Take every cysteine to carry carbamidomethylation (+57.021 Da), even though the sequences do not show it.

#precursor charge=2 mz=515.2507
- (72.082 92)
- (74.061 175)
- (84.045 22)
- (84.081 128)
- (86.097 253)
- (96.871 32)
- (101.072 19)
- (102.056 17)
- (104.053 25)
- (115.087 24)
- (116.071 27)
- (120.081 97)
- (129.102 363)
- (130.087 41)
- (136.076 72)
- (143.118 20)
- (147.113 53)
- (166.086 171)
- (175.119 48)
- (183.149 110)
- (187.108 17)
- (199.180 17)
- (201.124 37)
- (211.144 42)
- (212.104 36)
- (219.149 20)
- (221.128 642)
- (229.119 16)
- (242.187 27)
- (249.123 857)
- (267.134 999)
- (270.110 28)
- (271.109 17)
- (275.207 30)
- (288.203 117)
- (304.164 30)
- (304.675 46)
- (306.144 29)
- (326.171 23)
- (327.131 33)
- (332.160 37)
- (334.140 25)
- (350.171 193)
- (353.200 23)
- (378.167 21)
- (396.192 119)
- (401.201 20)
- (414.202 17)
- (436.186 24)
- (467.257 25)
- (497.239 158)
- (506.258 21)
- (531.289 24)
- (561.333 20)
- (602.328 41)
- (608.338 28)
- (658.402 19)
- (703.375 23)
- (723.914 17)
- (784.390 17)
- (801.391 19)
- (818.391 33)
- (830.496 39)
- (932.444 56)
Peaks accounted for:
175.119	y1
288.203	y2
531.289	y4
602.328	y5
703.375	y6
932.444	y8
212.104	b2
327.131	b3
74.061	Imm-T
84.045	Imm-Q-NH3
86.097	Imm-L/I
101.072	Imm-Q
Putative IDs:
- PNDTAQDIR (confidence 0.90)
Modifications: none
Calculated mass: 1028.4887 Da
Precursor error: -1.8 ppm
Matched intensity: 14%
Cleavages seen: 7 of 8
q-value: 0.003
Measured neutral mass: 1028.487 Da
Order not fixed by the main ion series: Q6-D7

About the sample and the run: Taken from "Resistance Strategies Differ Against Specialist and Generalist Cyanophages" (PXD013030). The peptides result from digestion with trypsin. MS/MS on Q Exactive, fragmentation by HCD.